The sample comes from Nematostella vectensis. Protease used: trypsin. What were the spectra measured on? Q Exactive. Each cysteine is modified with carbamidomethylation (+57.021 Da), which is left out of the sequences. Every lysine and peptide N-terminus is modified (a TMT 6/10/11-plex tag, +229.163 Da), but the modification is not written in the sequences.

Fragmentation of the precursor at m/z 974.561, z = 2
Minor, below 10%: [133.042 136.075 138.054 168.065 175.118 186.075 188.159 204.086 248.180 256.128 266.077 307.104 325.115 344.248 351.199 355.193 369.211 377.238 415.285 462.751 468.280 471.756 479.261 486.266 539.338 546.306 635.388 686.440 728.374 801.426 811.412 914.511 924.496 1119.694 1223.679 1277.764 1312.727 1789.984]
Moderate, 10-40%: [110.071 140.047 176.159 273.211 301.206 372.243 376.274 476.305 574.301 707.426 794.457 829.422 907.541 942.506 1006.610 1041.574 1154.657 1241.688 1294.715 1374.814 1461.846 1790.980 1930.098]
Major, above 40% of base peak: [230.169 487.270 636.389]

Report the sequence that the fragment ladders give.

Precursor m/z 974.561 at 2+ works out to 1947.107 Da neutral mass.

Stepping through the y ions from the C-terminus, beginning from water plus a proton (19.018):
y1 376.274: +357.256 = K(+229.16)
y2 539.338: +163.064 = Y
y3 636.389: +97.051 = P
y4 707.426: +71.037 = A
y5 794.457: +87.031 = S
y6 907.541: +113.084 = L/I
y7 1006.610: +99.069 = V
y8 1119.694: +113.084 = L/I
y10 1277.764: +158.070 = a gap (could be A + S, or G + T, in either order)
y11 1374.814: +97.050 = P
y12 1461.846: +87.032 = S
Intact peptide (MH+) less the final y ion: 486.27 = a gap (could be A + W, or E + Q, after taking off the terminal +229.16, in either order)

b ions: N-terminus first, starting mass one proton (1.007):
b1 301.206: +300.199 = A with the terminal +229.16
b2 372.243: +71.037 = A
b3 487.270: +115.027 = D
b4 574.301: +87.031 = S
b6 728.374: +154.073 = a gap (could be G + P, in either order)
b7 829.422: +101.048 = T
b8 942.506: +113.084 = L/I
b9 1041.574: +99.068 = V
b10 1154.657: +113.083 = L/I
b11 1241.688: +87.031 = S
b12 1312.727: +71.039 = A
Last b ion to whole peptide (MH+, less water): 617.38 = a gap, not read here

Given the precursor mass, the b ion at 728.374 and the y ion at 1277.764 break bonds that are 57.02 apart: G

AADSPGTIVISAPYK is the matched peptide, and its calculated mass is 1947.108 Da. Telling L from I takes more than these masses.

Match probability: 0.99
Fragment annotation: y1 = 376.274, y2 = 539.338, y3 = 636.389, y4 = 707.426, y5 = 794.457, y6 = 907.541, y7 = 1006.610, y8 = 1119.694, y10 = 1277.764, y11 = 1374.814, y12 = 1461.846, b1 = 301.206, b2 = 372.243, b3 = 487.270, b4 = 574.301, b6 = 728.374, b7 = 829.422, b8 = 942.506, b9 = 1041.574, b10 = 1154.657, b11 = 1241.688, b12 = 1312.727, b7-H2O = 811.412, b8-H2O = 924.496, b11-H2O = 1223.679, b12-H2O = 1294.715, a1 = 273.211, a2 = 344.248, a4 = 546.306, a7 = 801.426, a8 = 914.511, int(PGT) = 256.128, int(PGTI) = 369.211, int(PGTIV) = 468.280, imm Y = 136.075, cleaved tag = 230.169